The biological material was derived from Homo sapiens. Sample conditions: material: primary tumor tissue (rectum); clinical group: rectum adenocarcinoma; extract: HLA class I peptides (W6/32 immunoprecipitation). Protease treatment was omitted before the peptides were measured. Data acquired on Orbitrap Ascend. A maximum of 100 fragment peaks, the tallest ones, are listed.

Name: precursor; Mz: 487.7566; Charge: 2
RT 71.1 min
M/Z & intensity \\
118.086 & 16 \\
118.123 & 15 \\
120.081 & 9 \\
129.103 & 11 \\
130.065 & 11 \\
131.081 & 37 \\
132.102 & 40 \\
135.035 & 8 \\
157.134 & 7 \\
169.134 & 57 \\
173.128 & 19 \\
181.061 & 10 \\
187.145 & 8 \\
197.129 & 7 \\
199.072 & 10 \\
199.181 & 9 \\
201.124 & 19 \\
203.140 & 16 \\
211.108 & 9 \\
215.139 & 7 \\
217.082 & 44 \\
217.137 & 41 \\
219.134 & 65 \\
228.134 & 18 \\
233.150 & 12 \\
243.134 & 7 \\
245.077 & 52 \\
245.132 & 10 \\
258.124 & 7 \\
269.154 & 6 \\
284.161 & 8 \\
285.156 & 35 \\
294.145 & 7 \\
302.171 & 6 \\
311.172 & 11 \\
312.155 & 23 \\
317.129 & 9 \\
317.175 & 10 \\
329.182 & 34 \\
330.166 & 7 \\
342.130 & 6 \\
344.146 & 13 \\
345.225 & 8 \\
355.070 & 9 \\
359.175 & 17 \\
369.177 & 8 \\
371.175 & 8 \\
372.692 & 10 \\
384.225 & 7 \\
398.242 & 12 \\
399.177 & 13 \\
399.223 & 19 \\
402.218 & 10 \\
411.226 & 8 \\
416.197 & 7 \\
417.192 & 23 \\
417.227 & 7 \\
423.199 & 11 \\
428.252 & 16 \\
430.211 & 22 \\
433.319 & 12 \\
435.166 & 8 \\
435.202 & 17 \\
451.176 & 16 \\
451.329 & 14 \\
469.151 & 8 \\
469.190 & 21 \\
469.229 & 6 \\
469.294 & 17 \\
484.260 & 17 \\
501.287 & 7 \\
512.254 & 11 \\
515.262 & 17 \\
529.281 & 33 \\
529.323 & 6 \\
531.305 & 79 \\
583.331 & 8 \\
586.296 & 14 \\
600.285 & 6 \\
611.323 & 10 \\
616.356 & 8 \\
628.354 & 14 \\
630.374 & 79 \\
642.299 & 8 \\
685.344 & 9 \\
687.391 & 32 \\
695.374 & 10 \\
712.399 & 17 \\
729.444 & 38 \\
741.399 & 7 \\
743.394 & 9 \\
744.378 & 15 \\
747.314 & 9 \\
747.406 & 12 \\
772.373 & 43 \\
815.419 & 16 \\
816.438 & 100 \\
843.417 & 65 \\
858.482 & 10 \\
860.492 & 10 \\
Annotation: 132.102 [y(1)+]; 203.140 [y(2)+]; 616.356 [y(5)+]; 687.391 [y(6)+]; 816.438 [y(7)+]; 515.262 [b(5)+]; 586.296 [b(6)+]; 772.373 [b(7)+]; 843.417 [b(8)+]; 131.081 [a(2)+]; 744.378 [a(7)+]; 815.419 [a(8)+]
Candidate peptides:
1) SAEARAWAL, confident
Mods: none
Formula: C43H67N13O13
Calculated mass: 973.4981 Da
Precursor error: +0.5 ppm
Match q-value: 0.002
Protein: Intraflagellar transport protein 27 homolog (IFT27, Q9BW83)
Position in protein: 135-143
Organism: Homo sapiens
Neutral mass: 973.499 Da
Order not shown by the fragments: S1-A2
Probable co-eluting peptide: LMNAVVQTV (2+, m/z 487.77): 118.086 [y(1)+]; 219.134 [y(2)+]; 245.132 [b(2)+]; 359.175 [b(3)+]; 430.211 [b(4)+]; 529.281 [b(5)+]; 628.354 [b(6)+]